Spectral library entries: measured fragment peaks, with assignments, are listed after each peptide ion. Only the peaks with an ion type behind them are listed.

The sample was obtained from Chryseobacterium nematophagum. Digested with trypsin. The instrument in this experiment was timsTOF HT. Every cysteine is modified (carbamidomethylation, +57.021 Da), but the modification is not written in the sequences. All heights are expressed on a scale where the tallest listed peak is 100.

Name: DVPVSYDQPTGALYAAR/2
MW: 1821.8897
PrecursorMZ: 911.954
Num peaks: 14
317.191 3 y3
480.257 2 y4
498.256 4 b5
562.253 2 PVSYD internal
593.343 3 y5
721.394 2 y7
795.902 5 y15-H2O++
903.443 4 prec-NH3++
919.501 21 y9
1047.552 3 y10
1162.585 2 y11
1325.637 3 y12
1412.689 6 y13
1608.801 100 y15
Confidence in the match: 0.99

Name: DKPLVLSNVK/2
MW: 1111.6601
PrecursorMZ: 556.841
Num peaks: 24
226.119 1 b2-H2O
244.131 2 b2
310.213 3 PLV internal
343.199 1 y3-NH3
360.224 2 y3
414.234 2 VLSN internal
423.299 2 PLVL internal
430.226 1 y4-NH3
447.256 10 y4
499.323 2 y9++
499.829 2 y9++ isotope
510.330 2 PLVLS internal
542.326 1 y5-H2O
553.333 2 b5
560.340 21 y5
624.373 5 PLVLSN internal
641.396 2 y6-H2O
659.409 33 y6
772.493 21 y7
851.539 2 y8-H2O
852.517 2 y8-NH3
867.493 1 b8
869.546 100 y8
1112.669 10 prec
Confidence in the match: 0.99